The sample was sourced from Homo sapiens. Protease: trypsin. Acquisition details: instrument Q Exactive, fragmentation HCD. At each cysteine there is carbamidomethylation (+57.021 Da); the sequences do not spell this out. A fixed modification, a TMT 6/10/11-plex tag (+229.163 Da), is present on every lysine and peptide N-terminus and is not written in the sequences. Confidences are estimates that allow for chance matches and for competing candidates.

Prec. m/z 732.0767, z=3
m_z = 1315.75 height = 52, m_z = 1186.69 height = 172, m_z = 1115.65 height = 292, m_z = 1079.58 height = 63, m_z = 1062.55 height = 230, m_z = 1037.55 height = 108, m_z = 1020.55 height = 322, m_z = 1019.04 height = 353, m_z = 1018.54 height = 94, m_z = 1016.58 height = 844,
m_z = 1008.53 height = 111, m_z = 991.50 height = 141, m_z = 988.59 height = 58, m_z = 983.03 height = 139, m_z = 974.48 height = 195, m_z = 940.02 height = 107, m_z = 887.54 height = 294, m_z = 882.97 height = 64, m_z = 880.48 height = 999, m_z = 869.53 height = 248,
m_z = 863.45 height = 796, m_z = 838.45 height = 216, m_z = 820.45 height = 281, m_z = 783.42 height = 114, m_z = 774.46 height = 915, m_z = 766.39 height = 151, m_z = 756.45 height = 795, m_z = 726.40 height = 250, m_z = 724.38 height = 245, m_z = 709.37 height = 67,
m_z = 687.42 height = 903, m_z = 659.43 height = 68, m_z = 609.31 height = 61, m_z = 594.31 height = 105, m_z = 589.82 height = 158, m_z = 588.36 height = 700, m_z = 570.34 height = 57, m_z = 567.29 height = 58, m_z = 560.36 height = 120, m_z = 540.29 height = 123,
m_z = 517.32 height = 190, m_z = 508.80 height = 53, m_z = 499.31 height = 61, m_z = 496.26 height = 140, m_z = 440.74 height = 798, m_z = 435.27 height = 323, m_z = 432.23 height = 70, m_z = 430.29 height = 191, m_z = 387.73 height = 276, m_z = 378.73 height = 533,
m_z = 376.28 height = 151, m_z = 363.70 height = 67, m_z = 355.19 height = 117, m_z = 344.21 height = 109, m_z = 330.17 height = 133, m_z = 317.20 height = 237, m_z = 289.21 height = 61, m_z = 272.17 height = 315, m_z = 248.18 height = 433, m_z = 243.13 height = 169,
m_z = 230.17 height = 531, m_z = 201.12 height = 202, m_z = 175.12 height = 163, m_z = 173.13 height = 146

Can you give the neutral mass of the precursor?
The expression (m/z − 1.00728) × 3 evaluates to 2193.208 Da.

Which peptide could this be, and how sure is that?
SISAVSLEVAQPGPSNRPR
Confidence: very high, 99%

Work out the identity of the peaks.
880.48 → y8
774.46 → b6
687.42 → b5
1016.58 → b8
440.74 → y8^2
863.45 → y8-17
756.45 → b6-18
588.36 → b4
230.17 → intact tag
272.17 → y2
887.54 → b7
1115.65 → b9
726.40 → y6
869.53 → b7-18
317.20 → b1
1062.55 → y10-17
201.12 → internal IS
430.29 → b2
517.32 → b3
1186.69 → b10
243.13 → internal LE
175.12 → y1
589.82 → y11^2
766.39 → y7-17
173.13 → internal IS-28
991.50 → y9-17
496.26 → y9-17^2
330.17 → internal SLE
540.29 → y10^2
560.36 → a4
355.19 → y6-17^2
783.42 → y7
1008.53 → y9
432.23 → y8-17^2
659.43 → a5
363.70 → y6^2
709.37 → y6-17
882.97 → y17^2
1079.58 → y10
609.31 → internal PGPSNR
499.31 → b3-18
289.21 → a1
988.59 → a8
570.34 → b4-18

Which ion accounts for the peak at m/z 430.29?
The annotation at m/z 430.29 is b2, which stands for the first 2 residues (SI), charge 1+.

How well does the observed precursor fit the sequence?
That is an error of +0.6 ppm, since the calculated m/z is 732.0762.

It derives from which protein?
Basement membrane-specific heparan sulfate proteoglycan core protein (HSPG2, P98160), residues 1505 to 1523.